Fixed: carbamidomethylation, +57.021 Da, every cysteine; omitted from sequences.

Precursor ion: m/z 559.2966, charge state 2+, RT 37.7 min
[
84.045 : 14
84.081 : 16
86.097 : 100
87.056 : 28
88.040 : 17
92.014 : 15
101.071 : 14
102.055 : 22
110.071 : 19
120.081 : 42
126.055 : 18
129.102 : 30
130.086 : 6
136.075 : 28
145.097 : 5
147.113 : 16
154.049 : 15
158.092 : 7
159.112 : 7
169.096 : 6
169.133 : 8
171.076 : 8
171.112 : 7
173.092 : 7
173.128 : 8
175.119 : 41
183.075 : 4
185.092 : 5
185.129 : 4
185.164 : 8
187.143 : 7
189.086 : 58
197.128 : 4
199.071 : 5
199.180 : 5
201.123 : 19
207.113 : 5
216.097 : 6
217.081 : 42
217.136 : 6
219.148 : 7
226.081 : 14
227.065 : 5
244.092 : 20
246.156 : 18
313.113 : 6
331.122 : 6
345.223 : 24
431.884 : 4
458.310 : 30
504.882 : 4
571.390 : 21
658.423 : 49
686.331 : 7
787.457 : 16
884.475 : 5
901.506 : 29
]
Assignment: SENESLLVAR, 99%
Monoisotopic mass: 1116.5775 Da
Error: +1.0 ppm
Explained intensity: 63%
Bonds covered: 8 of 9
Protein's organism: Phaeocystis antarctica
Assignments:
84.045  Imm-E-H2O
86.097  Imm-L/I
87.056  Imm-N
102.055  Imm-E
158.092  y1-NH3
171.112  internal-VA
173.128  internal-SL-CO
175.119  y1
189.086  a2
199.071  b2-H2O
201.123  internal-SL
216.097  internal-EN-CO
217.081  b2
226.081  internal-EN-H2O
244.092  internal-EN
246.156  y2
313.113  b3-H2O
331.122  b3
345.223  y3
458.310  y4
571.390  y5
658.423  y6
787.457  y7
884.475  y8-NH3
901.506  y8

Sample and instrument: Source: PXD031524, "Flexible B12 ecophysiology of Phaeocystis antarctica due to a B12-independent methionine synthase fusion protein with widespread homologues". The sample originates from Phaeocystis antarctica. Proteins were cut into peptides with trypsin. Instrument used: Q Exactive.